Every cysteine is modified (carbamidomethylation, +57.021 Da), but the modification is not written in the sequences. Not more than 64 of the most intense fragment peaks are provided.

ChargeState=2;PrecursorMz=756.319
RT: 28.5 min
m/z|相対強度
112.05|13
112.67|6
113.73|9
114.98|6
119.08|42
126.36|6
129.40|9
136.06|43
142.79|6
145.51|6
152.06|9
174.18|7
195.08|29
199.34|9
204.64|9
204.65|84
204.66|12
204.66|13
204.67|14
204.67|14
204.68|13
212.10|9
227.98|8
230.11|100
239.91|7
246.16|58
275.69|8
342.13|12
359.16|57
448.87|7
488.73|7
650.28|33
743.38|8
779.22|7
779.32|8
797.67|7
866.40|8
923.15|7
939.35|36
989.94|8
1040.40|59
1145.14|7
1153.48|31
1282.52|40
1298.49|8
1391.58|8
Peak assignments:
mz,ion
212.10,b2-H2O
230.11,b2
246.16,y2
342.13,b3-NH3
359.16,b3
650.28,y6
779.32,y7
939.35,y8
1040.40,y9
1153.48,y10
1282.52,y11
Call: TQEITCESSDDAR
Estimated probability: 0.99
Modified residues: only the fixed ones
Bonds covered: 7 of 12
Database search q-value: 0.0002
Measured neutral mass: 1510.623 Da
Residues whose order the peaks leave open: T1-Q2, S8-D11, A12-R13

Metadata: Proteins were subjected to digestion with trypsin. Measurements were performed with Q Exactive as the instrument.